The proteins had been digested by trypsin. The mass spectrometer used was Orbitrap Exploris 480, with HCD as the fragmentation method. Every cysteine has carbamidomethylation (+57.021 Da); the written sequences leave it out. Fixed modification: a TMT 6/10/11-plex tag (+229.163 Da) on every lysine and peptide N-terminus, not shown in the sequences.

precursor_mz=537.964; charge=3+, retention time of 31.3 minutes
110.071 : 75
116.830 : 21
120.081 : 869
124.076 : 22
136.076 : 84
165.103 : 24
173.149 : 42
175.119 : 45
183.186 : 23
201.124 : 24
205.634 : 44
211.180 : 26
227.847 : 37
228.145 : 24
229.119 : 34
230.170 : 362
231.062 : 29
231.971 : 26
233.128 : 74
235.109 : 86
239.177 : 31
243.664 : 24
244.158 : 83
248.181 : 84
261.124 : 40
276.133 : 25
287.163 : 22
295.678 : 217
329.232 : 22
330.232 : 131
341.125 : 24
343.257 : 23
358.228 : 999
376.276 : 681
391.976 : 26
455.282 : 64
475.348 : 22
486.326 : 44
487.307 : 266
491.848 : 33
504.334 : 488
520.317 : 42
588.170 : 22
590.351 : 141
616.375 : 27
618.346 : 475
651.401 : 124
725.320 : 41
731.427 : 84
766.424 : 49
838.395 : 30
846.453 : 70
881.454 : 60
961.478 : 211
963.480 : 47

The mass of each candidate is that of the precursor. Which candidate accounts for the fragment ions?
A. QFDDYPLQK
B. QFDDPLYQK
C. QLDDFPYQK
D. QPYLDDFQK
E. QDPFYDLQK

D.

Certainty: high
Fragment annotation: immonium F 120.081; immonium Y 136.076; internal LD-CO 201.124; internal LD 229.119; tag ion 230.170; internal DD 231.062; internal PY-CO 233.128; y(2)-NH3++ 244.158; internal PY 261.124; internal FQ 276.133; a(1) 330.232; b(1) 358.228; y(1) 376.276; b(2) 455.282; y(2)-H2O 486.326; y(2)-NH3 487.307; y(2) 504.334; a(3) 590.351; b(3) 618.346; y(3) 651.401; b(4) 731.427; y(4) 766.424; b(5) 846.453; y(5) 881.454; b(6) 961.478